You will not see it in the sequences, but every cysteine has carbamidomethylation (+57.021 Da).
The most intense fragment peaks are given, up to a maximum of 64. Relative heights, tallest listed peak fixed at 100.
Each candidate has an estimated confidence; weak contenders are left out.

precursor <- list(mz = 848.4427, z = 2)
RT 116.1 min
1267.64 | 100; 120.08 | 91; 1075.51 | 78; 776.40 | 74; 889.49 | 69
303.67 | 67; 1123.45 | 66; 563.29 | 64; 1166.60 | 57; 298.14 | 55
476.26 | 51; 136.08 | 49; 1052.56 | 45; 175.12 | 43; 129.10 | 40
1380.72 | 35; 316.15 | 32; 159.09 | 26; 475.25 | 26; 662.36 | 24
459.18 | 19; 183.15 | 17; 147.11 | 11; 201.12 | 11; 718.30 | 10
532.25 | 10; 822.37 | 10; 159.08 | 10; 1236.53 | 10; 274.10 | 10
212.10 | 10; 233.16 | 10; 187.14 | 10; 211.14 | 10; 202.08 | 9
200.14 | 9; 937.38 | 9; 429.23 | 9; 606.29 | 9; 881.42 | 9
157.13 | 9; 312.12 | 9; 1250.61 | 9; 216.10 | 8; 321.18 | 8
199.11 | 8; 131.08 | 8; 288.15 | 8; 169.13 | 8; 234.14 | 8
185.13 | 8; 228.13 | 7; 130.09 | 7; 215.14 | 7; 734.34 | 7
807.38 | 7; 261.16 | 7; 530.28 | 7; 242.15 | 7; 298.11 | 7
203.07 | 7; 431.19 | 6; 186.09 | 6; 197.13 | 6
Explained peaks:
175.12 y1 +R
476.26 y4 +PFG
563.29 y5 +S
662.36 y6 +V
776.40 y7 +N
889.49 y8 +L
1052.56 y9 +Y
1166.60 y10 +N
1267.64 y11 +T
1380.72 y12 +L
203.07 b2 +DS
316.15 b3 +I
429.23 b4 +L
530.28 b5 +T
807.38 b7 +NY
1250.61 y11-17
298.14 b3-18
288.15 a3
187.14 internal-LT-28
197.13 internal-LT-18
200.14 internal-LN-28
201.12 internal-SI
215.14 internal-LT
216.10 internal-TN
228.13 internal-LN
120.08 imm(F)
136.08 imm(Y)
Candidate peptides:
1. DSILTNYLNVSPFGR [99%]
PTMs: none
Elemental formula: C76H118N20O24
Calculated mass: 1694.8628 Da
Share of listed intensity explained: 60%
Cleavages seen: 11 of 14
From protein: Penicillin-binding protein PBP1B (pbp1b, A0AAX1K2I8)
Protein's organism: Streptococcus mutans
Residues whose order the peaks leave open: D1-S2, P12-G14

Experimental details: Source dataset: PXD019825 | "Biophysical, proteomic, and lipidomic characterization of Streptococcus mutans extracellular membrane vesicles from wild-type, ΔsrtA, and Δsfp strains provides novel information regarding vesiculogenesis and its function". Source species: Streptococcus mutans serotype C. The sample: material: cytoplasmic membrane; medium: Terleckyj defined medium; genotype: wild type. The protease used was trypsin. The experiment used Q Exactive HF as its mass spectrometer.